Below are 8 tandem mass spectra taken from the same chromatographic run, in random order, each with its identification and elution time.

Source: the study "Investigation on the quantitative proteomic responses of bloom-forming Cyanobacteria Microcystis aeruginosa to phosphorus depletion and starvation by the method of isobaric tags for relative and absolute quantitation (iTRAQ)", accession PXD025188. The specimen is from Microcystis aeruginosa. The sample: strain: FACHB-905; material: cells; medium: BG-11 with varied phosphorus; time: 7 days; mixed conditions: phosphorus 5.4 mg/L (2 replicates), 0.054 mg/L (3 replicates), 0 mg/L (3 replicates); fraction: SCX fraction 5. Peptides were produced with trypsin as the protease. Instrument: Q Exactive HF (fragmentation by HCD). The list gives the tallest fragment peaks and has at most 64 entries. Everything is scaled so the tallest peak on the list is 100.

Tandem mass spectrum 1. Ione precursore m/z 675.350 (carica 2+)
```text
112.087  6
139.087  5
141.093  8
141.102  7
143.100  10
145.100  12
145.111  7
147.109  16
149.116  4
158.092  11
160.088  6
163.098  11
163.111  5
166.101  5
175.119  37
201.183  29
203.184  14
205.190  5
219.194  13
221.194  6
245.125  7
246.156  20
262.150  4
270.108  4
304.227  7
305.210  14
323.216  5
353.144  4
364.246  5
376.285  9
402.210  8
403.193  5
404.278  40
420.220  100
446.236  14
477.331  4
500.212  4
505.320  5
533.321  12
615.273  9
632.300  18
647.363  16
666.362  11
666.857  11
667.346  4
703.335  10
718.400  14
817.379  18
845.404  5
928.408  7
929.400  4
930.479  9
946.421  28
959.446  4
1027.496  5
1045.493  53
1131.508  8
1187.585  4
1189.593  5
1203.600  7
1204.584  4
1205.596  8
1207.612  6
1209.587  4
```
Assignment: (itraq8)-VENAPDGTSR
Probability correct: 0.99
Other possibilities: n/a
Annotation: imm(R-NH3) = 112.09, y1-NH3 = 158.09, y1 = 175.12, y2-NH3 = 245.13, y2 = 262.15, PDG internal = 270.11, whole tag = 305.21, a1 = 376.29, y4-H2O = 402.21, y4-NH3 = 403.19, b1 = 404.28, y4 = 420.22, a2 = 505.32, b2 = 533.32, y6-NH3 = 615.27, y6 = 632.30, b3 = 647.36, y7 = 703.34, b4 = 718.40, y8 = 817.38, y9-H2O = 928.41, y9-NH3 = 929.40, b6 = 930.48, y9 = 946.42
tR = 13.6 min

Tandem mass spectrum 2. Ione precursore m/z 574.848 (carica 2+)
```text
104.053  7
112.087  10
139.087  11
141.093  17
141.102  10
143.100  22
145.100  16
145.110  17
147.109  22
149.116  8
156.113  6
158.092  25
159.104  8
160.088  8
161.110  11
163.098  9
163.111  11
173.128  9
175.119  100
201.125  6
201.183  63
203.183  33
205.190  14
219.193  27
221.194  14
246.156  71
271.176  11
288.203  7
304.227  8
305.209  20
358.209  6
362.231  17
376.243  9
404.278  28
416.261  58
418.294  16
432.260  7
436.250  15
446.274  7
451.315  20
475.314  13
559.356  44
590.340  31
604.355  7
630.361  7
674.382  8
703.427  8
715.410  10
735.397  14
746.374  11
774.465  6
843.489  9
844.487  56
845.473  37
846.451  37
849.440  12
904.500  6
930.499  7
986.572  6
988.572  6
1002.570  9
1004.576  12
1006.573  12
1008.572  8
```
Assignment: (itraq8)-GLDIASIR
Probability correct: 0.99
Other possibilities: n/a
Annotation: imm(R-NH3) = 112.09, y1-NH3 = 158.09, y1 = 175.12, y2-NH3 = 271.18, y2 = 288.20, y3-NH3 = 358.21, b1 = 362.23, y4 = 446.27, b2 = 475.31, y5 = 559.36, b3 = 590.34, y6 = 674.38, b4 = 703.43, b5 = 774.47, b6-H2O = 843.49
tR = 25.9 min

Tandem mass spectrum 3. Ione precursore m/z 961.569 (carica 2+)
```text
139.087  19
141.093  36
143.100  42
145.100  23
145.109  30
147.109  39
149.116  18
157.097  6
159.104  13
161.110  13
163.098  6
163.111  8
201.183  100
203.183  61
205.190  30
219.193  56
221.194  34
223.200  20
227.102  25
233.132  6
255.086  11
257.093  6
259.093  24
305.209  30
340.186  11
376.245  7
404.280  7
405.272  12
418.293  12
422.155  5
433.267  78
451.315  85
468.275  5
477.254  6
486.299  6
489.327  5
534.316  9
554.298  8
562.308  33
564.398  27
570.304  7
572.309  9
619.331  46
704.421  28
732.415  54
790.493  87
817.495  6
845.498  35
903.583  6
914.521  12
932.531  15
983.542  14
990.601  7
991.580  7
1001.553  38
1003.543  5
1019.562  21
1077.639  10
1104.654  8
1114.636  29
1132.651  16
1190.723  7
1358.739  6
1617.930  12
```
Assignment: (itraq8)-QEGLLSSIPEIK(itraq8)
Probability correct: 0.99
Other possibilities: n/a
Annotation: PE internal = 227.10, whole tag = 305.21, IPE internal = 340.19, a1 = 405.27, b1 = 433.27, y1 = 451.32, a2 = 534.32, b2 = 562.31, y2 = 564.40, b3 = 619.33, a4 = 704.42, b4 = 732.42, y4 = 790.49, b5 = 845.50, y5 = 903.58, b6-H2O = 914.52, b6 = 932.53, y6 = 990.60, b7-H2O = 1001.55, b7 = 1019.56, y7 = 1077.64, a8 = 1104.65, b8-H2O = 1114.64, b8 = 1132.65, y8 = 1190.72, b10 = 1358.74
tR = 34.8 min

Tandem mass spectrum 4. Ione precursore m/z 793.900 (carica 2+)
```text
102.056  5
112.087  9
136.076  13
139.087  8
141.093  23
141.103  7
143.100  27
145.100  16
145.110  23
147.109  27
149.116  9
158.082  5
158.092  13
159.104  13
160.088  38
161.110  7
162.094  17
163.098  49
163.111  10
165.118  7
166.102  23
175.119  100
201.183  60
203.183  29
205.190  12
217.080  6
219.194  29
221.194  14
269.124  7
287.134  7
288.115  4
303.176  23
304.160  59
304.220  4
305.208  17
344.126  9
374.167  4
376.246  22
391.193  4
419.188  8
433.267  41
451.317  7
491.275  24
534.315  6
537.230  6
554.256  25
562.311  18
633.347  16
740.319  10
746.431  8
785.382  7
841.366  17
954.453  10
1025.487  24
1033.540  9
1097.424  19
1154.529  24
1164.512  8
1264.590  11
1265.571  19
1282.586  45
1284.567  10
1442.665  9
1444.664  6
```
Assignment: (itraq8)-QEALTGEYSER
Probability correct: 0.99
Other possibilities: n/a
Annotation: imm(E) = 102.06, imm(R-NH3) = 112.09, imm(Y) = 136.08, y1-NH3 = 158.09, y1 = 175.12, y2-NH3 = 287.13, y2 = 304.16, y3-NH3 = 374.17, y3 = 391.19, b1 = 433.27, a2 = 534.32, y4-NH3 = 537.23, y4 = 554.26, b2 = 562.31, b3 = 633.35, y6 = 740.32, b4 = 746.43, precursor-NH3²⁺ = 785.38, y7 = 841.37, y8 = 954.45, y9 = 1025.49, b7 = 1033.54, y10 = 1154.53
tR = 19.9 min

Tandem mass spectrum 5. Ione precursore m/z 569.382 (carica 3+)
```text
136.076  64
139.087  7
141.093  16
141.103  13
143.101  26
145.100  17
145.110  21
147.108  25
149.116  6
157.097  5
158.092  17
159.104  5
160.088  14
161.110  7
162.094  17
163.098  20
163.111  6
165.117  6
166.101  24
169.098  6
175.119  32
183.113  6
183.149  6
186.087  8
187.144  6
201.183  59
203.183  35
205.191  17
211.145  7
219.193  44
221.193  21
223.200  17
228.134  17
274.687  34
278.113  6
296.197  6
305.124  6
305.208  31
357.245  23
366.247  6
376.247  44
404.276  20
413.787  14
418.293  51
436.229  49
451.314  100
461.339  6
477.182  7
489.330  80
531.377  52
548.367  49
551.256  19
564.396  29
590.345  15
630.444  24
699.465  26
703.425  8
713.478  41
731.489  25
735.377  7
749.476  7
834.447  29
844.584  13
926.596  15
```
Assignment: (itraq8)-ILVTLINALK(itraq8)
Probability correct: 0.99
Other possibilities: n/a
Annotation: whole tag = 305.21, b1 = 418.29, y1 = 451.31, b2 = 531.38, y2 = 564.40, b3 = 630.44, b4-H2O = 713.48, b4 = 731.49, y4 = 749.48
tR = 55.6 min

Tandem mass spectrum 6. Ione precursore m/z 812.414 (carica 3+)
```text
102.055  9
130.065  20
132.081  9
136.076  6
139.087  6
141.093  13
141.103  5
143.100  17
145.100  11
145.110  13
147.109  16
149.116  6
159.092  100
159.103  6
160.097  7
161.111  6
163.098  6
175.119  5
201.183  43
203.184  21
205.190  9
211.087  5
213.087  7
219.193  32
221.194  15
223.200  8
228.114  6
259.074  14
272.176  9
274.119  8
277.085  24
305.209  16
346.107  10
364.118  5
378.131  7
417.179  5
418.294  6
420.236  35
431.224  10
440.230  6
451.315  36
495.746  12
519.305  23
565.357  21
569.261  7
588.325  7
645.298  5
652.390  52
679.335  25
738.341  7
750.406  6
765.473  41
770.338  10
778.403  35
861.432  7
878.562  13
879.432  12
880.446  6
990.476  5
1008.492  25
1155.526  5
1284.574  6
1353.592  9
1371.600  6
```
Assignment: (itraq8)-DVC(cam)VTEM(ox)ESWILSNK(itraq8)
Probability correct: 0.99
Other possibilities: n/a
Annotation: imm(E) = 102.06, imm(W) = 159.09, imm(W) iso1 = 160.10, EM(ox)-H2O internal = 259.07, SW internal = 274.12, EM(ox) internal = 277.09, whole tag = 305.21, M(ox)ES-H2O internal = 346.11, M(ox)ES internal = 364.12, TEM(ox) internal = 378.13, b1 = 420.24, y1 = 451.32, b2 = 519.31, y2 = 565.36, y3 = 652.39, b3 = 679.34, a4 = 750.41, y4 = 765.47, b4 = 778.40, b5-H2O = 861.43, y5 = 878.56, b6-H2O = 990.48, b6 = 1008.49, b7 = 1155.53, b8 = 1284.57, b9-H2O = 1353.59, b9 = 1371.60
tR = 33.9 min

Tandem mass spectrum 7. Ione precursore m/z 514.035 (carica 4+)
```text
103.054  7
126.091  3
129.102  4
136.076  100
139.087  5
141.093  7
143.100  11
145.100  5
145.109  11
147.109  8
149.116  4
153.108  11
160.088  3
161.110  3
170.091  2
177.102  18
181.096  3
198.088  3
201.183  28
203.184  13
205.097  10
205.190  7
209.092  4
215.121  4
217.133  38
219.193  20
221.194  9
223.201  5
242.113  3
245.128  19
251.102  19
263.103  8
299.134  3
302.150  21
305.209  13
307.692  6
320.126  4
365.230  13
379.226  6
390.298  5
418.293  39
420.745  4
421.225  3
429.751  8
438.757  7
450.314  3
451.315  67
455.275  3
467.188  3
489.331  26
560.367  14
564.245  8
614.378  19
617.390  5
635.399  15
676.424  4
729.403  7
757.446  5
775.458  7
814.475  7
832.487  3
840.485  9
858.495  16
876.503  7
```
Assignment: (itraq8)-LAAGSATPFGFDYK(itraq8)
Probability correct: 0.99
Other possibilities: n/a
Annotation: imm(Y) = 136.08, FG-CO internal = 177.10, FG internal = 205.10, PF-CO internal = 217.13, PF internal = 245.13, FD internal = 263.10, PFG internal = 302.15, whole tag = 305.21, y2²⁺ = 307.69, a1 = 390.30, b1 = 418.29, y1 = 451.32, FGFD internal = 467.19, b2 = 489.33, b3 = 560.37, PFGFD internal = 564.25, y2 = 614.38, b4 = 617.39, y3 = 729.40, b6-H2O = 757.45, b6 = 775.46, b7-H2O = 858.50, b7 = 876.50
tR = 30.2 min

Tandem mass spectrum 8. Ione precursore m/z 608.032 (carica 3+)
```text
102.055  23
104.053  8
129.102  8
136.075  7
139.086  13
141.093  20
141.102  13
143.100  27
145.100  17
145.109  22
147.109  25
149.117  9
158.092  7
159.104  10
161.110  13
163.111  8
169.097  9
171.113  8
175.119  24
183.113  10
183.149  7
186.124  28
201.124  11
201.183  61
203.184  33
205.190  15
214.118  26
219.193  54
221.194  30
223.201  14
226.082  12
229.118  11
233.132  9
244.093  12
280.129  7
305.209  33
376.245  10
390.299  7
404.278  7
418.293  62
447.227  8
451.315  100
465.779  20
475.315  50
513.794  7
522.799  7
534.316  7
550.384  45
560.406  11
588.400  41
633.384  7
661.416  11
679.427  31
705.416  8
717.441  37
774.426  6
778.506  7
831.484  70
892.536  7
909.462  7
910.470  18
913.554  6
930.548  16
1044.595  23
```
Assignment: (itraq8)-LGLENVNVEVK(itraq8)
Probability correct: 0.99
Other possibilities: n/a
Annotation: imm(E) = 102.06, GL internal = 171.11, NV-CO internal = 186.12, VE-CO internal = 201.12, NV internal = 214.12, EN-H2O internal = 226.08, VE internal = 229.12, EN internal = 244.09, whole tag = 305.21, a1 = 390.30, b1 = 418.29, y1 = 451.32, b2 = 475.32, y2 = 550.38, a3 = 560.41, b3 = 588.40, y3-H2O = 661.42, y3 = 679.43, b4 = 717.44, b5 = 831.48, y5 = 892.54, b6 = 930.55, b7 = 1044.60
tR = 29.1 min